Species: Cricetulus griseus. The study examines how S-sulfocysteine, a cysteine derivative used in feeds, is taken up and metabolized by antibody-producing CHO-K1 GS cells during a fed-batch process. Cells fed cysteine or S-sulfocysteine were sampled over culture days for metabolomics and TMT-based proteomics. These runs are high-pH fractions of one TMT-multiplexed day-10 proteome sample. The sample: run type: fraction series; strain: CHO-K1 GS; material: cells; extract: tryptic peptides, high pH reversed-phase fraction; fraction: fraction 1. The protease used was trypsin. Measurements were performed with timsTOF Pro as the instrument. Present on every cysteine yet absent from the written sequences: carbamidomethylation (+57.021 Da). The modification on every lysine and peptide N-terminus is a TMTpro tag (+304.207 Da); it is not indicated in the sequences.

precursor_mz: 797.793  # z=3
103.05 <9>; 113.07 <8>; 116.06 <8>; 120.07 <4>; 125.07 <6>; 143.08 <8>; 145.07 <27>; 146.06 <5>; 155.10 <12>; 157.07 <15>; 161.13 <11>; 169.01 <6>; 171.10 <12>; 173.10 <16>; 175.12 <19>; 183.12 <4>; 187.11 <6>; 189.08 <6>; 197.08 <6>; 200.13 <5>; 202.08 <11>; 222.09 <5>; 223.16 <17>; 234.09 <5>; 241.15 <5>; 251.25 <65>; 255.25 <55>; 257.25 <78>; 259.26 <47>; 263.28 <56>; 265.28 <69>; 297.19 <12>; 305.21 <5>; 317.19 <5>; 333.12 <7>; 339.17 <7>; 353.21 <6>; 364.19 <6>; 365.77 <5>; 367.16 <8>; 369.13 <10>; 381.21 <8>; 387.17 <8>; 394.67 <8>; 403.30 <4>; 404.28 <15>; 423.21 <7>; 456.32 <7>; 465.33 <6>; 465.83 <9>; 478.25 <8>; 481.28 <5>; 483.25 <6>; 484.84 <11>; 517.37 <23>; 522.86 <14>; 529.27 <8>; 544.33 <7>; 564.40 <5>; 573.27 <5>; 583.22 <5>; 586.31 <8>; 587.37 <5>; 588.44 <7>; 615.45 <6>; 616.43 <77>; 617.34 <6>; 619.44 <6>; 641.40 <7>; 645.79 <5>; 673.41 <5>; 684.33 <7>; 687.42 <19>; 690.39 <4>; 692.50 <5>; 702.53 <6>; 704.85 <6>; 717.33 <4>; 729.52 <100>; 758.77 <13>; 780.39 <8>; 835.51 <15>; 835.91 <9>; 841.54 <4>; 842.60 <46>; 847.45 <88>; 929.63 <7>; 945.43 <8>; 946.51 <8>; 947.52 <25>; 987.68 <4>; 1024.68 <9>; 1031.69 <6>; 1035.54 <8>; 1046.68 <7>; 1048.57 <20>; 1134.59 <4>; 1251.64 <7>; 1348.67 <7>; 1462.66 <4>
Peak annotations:
* 175.12 = y(1) +R
* 687.42 = y(6)
* 847.45 = y(7) +C
* 946.51 = y(8) +V
* 1134.59 = y(10) +ST
* 1348.67 = y(12) +VD
* 404.28 = b(1) +V
* 517.37 = b(2) +L
* 616.43 = b(3) +V
* 729.52 = b(4) +L
* 842.60 = b(5) +L
* 929.63 = b(6) +S
* 588.44 = a(3)
* 202.08 = int(SGG)
* 333.12 = int(CTA)
* 305.21 = tag ion
Best match: VLVLLSGGVDSTVCTALLNR (very strong, 99%)
Elemental formula: C98[13C]7H184N26[15N]2O32S; Calculated monoisotopic mass: 2390.3528 Da; Observed mass: 2390.357 Da